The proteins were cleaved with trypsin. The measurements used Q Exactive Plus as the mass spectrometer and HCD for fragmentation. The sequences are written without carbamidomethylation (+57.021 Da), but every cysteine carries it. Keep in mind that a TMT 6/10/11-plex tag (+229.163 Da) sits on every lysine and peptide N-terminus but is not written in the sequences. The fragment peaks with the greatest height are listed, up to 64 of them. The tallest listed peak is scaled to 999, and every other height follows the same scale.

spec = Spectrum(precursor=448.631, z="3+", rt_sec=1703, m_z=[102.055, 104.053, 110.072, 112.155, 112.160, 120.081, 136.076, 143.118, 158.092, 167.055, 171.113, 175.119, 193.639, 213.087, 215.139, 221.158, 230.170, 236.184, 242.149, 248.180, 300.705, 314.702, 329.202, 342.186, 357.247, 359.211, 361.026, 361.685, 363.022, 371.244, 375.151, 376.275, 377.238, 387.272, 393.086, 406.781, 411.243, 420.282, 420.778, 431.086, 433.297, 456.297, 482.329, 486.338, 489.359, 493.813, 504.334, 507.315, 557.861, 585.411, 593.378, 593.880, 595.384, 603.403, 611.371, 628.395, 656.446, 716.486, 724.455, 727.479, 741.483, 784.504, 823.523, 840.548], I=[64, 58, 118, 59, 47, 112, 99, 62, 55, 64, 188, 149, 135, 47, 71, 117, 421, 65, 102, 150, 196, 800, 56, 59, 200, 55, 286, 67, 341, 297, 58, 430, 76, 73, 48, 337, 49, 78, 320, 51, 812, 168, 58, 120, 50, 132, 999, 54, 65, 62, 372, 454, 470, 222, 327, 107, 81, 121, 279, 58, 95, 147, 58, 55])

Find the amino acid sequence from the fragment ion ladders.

The precursor appears at m/z 448.631 with charge 3+; its neutral mass is 1342.871 Da.

The y series is read from the C-terminus and starts from water plus a proton (19.018):
y1 376.275: +357.257 = K(+229.16)
y2 433.297: +57.022 = G
y3 504.334: +71.037 = A
y4 603.403: +99.069 = V
y5 716.486: +113.083 = L/I
From the last y ion up to MH+: 627.39 = an unresolved gap

b series, read from the N-terminus, beginning at a proton (1.007):
b ion 628.395: +627.388 = an unresolved gap
b ion 741.483: +113.088 = L/I
b ion 840.548: +99.065 = V
Step from the final b ion to the whole peptide (MH+ - H2O): 485.32 = a gap that fits K(+229.16) + Q (order open)

These singly charged ions give only part of the sequence: [627.388 Da]LVAGK. Read L as L or I.

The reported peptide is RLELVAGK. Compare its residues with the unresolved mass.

[+229.1629]-RLE accounts for the 627.388 gap (calc. 627.391).
Total: 1342.870 Da calculated, 1342.871 Da from the precursor.

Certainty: 99%
Peak assignments: 376.275 -> y1, 433.297 -> y2, 504.334 -> y3, 603.403 -> y4, 716.486 -> y5, 193.639 -> b1++, 628.395 -> b3, 314.702 -> b3++, 741.483 -> b4, 371.244 -> b4++, 840.548 -> b5, 420.778 -> b5++, 456.297 -> b6++, 482.329 -> b2-NH3, 611.371 -> b3-NH3, 724.455 -> b4-NH3, 823.523 -> b5-NH3, 143.118 -> VA-CO internal, 171.113 -> VA internal, 102.055 -> imm E, 230.170 -> cleaved tag